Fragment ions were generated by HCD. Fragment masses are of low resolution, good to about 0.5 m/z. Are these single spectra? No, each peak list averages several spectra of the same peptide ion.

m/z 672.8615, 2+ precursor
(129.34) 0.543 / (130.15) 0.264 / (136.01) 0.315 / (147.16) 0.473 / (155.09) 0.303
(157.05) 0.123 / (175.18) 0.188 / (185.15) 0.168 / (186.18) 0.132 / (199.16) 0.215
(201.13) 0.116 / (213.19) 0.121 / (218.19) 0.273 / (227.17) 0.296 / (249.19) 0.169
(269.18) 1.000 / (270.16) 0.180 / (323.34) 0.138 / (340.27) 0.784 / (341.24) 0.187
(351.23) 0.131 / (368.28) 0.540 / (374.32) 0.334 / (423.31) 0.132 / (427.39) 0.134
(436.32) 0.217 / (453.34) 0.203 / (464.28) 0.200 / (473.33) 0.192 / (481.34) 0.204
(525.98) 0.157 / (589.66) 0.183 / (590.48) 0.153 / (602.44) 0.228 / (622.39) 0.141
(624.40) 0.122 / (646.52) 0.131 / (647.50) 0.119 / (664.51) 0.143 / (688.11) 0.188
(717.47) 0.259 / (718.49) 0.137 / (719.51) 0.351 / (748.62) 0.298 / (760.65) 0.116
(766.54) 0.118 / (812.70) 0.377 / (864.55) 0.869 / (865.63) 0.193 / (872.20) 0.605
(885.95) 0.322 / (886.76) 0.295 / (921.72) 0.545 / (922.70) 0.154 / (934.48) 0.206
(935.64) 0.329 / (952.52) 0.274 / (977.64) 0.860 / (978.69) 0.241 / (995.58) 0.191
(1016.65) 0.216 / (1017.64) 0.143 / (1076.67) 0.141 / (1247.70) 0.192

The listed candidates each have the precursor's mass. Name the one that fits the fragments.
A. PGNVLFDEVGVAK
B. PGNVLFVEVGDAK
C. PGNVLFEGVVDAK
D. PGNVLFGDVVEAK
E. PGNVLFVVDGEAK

Candidate A. In terms of matched b and y ions, the counts are 16 for A, 12 for B, 12 for C, 12 for D and 12 for E.

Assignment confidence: 0.99
Fragment annotation: 147.16 -> y1; 155.09 -> b2; 218.19 -> y2; 269.18 -> b3; 340.27 -> a4; 351.23 -> b4-NH3; 368.28 -> b4; 374.32 -> y4; 453.34 -> a5; 464.28 -> b5-NH3; 473.33 -> y5; 481.34 -> b5; 602.44 -> y6; 624.40 -> y12^2+; 717.47 -> y7; 718.49 -> y7 isotope; 864.55 -> y8; 865.63 -> y8 isotope; 977.64 -> y9; 978.69 -> y9 isotope; 1076.67 -> y10; 1247.70 -> y12